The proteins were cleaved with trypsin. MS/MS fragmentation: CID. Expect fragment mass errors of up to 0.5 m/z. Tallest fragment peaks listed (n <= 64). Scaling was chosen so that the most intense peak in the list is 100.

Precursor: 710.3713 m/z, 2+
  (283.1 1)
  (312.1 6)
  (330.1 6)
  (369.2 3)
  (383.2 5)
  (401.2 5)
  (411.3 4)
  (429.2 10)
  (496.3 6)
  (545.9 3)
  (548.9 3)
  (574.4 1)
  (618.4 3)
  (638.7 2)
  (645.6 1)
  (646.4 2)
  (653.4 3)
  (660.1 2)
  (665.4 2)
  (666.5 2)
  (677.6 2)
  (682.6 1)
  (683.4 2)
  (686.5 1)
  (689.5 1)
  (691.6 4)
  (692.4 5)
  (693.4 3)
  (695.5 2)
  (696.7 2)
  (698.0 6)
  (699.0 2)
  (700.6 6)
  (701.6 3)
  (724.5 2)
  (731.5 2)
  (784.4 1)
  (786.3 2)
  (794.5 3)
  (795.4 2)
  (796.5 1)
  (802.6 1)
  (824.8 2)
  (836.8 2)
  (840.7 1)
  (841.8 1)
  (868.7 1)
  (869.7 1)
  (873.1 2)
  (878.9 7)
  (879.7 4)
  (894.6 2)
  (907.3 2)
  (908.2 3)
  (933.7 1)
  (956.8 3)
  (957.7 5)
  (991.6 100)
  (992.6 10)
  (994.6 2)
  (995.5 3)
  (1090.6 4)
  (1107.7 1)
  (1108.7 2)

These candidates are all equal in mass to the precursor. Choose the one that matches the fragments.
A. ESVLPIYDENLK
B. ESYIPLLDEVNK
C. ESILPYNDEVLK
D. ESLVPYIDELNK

D

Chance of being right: 99%
Marked peaks: b3-H2O at 312.1; b3 at 330.1; a4 at 401.2; b4-H2O at 411.3; b4 at 429.2; y8++ at 496.3; y9++ at 545.9; y5 at 618.4; y8 at 991.6; y8 iso1 at 992.6; y9 at 1090.6